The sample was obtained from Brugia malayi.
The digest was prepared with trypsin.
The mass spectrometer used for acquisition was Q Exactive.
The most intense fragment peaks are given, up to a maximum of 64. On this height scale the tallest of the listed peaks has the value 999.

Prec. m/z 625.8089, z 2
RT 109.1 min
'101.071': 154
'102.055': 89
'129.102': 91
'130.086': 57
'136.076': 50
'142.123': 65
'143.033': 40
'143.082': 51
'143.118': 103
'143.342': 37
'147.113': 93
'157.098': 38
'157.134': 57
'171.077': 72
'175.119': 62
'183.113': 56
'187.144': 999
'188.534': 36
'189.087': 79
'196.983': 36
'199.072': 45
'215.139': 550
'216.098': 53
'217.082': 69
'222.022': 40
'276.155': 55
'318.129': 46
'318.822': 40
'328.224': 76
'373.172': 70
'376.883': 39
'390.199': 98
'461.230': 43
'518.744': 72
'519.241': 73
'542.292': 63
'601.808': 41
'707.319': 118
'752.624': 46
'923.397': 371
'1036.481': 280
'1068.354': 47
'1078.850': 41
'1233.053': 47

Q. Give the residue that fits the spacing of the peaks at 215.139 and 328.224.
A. Gap 113.085: leucine or isoleucine (L/I), residue mass 113.084.

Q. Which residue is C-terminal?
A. K, that is, lysine.

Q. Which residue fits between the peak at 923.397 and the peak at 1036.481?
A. Here the gap is 113.084, a match for leucine or isoleucine (L/I) with its residue mass of 113.084.

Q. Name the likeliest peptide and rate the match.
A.
1. TLISETSENEK | 99%

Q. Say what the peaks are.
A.
* 102.055 = Imm-E
* 129.102 = y1-H2O
* 130.086 = y1-NH3
* 147.113 = y1
* 171.077 = internal-TS-H2O
* 187.144 = a2
* 189.087 = internal-TS
* 199.072 = internal-SE-H2O
* 215.139 = b2
* 217.082 = internal-SE
* 276.155 = y2
* 318.129 = internal-SET
* 328.224 = b3
* 373.172 = y3-NH3
* 390.199 = y3
* 518.744 = y9++
* 519.241 = y4
* 707.319 = y6
* 923.397 = y8
* 1036.481 = y9